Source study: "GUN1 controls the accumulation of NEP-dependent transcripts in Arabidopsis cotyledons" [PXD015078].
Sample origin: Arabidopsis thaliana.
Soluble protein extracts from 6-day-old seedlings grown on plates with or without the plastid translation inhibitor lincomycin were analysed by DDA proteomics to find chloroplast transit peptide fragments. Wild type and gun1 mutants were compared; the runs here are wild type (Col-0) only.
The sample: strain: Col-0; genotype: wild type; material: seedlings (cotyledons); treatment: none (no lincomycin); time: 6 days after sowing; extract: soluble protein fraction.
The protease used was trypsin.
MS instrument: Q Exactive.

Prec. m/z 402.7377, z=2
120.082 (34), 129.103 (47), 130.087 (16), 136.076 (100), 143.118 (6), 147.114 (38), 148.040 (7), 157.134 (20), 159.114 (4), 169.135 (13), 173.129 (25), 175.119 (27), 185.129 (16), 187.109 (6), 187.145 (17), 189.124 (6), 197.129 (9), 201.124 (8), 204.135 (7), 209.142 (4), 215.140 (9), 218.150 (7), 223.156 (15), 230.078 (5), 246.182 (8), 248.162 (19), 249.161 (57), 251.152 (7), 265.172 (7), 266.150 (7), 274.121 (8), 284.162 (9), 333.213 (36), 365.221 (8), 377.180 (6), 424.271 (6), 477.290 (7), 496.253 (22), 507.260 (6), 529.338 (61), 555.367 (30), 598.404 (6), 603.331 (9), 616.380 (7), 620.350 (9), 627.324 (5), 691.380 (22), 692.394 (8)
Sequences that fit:
  IALC[Carbamidomethyl]VTK (fairly confident, 95%)
Calculated monoisotopic mass: 803.4575 Da; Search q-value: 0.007; Precursor neutral mass: 803.461 Da; Order taken from the database: C4-V5
Fragment annotation:
ion	m/z
y_1-H2O	129.103
y_1-NH3	130.087
y_1	147.114
a_2	157.134
b_2	185.129
y_2	248.162
y_4	507.260
y_5	620.350
y_6	691.380